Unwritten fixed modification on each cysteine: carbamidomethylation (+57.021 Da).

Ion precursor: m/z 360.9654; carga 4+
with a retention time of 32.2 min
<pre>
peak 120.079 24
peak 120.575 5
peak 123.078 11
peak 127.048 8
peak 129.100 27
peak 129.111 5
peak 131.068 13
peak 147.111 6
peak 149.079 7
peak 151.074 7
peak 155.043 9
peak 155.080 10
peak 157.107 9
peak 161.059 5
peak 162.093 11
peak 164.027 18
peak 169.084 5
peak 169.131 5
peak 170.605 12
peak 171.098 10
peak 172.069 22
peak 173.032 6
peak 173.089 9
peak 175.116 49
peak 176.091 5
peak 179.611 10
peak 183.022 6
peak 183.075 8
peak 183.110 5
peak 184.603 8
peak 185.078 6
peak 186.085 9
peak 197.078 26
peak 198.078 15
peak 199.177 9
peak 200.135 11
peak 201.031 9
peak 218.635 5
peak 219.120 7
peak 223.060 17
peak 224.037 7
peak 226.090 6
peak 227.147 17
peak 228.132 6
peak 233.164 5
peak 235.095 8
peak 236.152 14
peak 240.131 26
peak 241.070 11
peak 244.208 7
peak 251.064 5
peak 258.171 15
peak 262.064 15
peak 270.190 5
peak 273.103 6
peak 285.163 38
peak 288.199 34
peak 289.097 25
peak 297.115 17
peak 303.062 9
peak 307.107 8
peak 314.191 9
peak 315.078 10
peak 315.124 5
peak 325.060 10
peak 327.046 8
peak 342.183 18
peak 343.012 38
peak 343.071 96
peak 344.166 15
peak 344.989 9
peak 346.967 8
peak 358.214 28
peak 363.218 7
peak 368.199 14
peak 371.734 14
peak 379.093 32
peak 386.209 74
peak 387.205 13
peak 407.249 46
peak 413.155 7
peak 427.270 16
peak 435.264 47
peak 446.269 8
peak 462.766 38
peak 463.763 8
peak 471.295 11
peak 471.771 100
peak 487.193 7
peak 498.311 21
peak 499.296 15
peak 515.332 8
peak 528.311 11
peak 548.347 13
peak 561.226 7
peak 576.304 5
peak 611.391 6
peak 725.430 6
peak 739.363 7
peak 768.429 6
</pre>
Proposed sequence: RQTIEANLALRR - confident
Calculated monoisotopic mass: 1439.8321 Da; Mass error: +0.3 ppm; Intensity explained: 37%; Backbone bonds with an ion: 7 of 11; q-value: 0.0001; Protein's organism: Arabidopsis thaliana; Precursor neutral mass: 1439.832 Da
Annotated peaks: 129.111 a1, 157.107 y1-H2O, 175.116 y1, 184.603 b3-H2O²⁺, 258.171 y4²⁺, 285.163 b2, 297.115 internal EAN-H2O, 314.191 y2-NH3, 315.124 internal EAN, 358.214 a3, 363.218 y6-NH3²⁺, 368.199 b3-H2O, 371.734 y6²⁺, 386.209 b3, 407.249 y7²⁺, 427.270 y3-NH3, 462.766 y8-H2O²⁺, 471.295 a4, 471.771 y8²⁺, 498.311 y4-NH3, 499.296 b4, 515.332 y4, 528.311 y9²⁺, 611.391 y5-NH3, 725.430 y6-NH3

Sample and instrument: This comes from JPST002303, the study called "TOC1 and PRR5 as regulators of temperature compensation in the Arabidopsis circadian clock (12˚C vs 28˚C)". The material is from Arabidopsis thaliana. Digestion enzyme: trypsin. Measured on Orbitrap Exploris 480 (HCD).